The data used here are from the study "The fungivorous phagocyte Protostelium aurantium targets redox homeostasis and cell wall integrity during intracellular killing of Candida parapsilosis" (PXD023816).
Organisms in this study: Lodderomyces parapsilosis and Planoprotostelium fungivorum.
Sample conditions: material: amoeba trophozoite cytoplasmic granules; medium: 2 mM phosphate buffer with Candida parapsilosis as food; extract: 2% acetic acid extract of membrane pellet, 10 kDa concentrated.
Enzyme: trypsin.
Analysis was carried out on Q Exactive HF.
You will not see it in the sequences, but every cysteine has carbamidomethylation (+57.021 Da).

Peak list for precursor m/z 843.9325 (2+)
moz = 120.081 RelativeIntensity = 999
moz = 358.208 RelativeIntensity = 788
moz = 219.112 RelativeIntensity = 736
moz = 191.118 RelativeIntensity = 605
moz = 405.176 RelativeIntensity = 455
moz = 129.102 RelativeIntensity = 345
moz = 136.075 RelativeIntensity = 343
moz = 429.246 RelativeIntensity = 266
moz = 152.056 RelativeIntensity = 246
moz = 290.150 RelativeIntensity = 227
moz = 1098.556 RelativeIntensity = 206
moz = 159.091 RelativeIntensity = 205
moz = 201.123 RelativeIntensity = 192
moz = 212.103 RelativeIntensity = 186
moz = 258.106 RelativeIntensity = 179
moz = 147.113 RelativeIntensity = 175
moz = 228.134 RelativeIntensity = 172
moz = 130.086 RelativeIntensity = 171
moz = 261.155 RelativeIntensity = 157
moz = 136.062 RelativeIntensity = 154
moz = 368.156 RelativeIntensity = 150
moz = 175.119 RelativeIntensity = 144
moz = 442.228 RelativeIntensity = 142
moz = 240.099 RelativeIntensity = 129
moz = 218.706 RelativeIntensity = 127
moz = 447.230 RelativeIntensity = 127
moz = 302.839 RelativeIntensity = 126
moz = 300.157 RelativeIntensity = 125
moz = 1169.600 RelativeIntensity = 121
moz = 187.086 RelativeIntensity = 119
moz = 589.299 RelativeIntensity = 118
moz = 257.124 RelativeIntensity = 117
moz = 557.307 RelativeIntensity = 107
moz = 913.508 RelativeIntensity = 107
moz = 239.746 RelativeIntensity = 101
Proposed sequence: FAADIAWVQQQAPNK [99%]
Elemental formula: C77H115N21O22
Monoisotopic mass: 1685.8526 Da
Error: -1.2 ppm
Intensity explained: 75%
Bond coverage: 10 of 14
Stretches of unproven order: F1-A2, W7-Q10
Labelled peaks:
mz,ion
120.081,Imm-F
129.102,y1-H2O
130.086,y1-NH3
147.113,y1
159.091,Imm-W
191.118,a2
212.103,internal-PN
219.112,b2
228.134,internal-VQ
257.124,internal-QQ
258.106,internal-AAD
261.155,y2
290.150,b3
300.157,internal-ADI
358.208,y3
405.176,b4
429.246,y4
557.307,y5
589.299,b6
1098.556,y9
1169.600,y10